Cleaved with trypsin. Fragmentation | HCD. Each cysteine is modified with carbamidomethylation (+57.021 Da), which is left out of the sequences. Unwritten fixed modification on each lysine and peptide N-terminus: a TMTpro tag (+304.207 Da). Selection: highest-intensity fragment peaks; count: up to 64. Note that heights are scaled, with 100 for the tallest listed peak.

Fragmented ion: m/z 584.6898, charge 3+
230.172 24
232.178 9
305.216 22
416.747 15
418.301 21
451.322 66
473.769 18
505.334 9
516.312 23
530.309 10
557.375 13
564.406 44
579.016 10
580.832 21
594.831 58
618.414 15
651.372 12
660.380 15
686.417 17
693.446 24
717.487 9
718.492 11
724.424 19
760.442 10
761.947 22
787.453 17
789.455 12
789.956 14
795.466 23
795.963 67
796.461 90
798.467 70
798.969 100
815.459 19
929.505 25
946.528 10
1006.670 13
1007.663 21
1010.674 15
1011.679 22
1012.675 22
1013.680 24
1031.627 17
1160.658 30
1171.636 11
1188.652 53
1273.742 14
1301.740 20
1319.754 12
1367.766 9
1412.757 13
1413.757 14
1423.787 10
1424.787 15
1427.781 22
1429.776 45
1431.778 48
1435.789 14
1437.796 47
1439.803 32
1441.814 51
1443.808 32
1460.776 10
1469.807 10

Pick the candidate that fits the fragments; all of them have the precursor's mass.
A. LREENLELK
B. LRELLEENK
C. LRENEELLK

A - LREENLELK.

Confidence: confident, 99%
Ions assigned:
305.216  intact tag
416.747  b4^2+
418.301  b1
451.322  y1
473.769  b5^2+
516.312  y6-18^2+
530.309  b6^2+
557.375  b2-17
564.406  y2
579.016  prec-17^3+
580.832  y7-18^2+
594.831  b7^2+
651.372  b8^2+
686.417  b3-17
693.446  y3
815.459  b4-17
929.505  b5-17
946.528  b5
1160.658  y7-18
1171.636  b7-17
1188.652  b7
1273.742  a8
1301.740  b8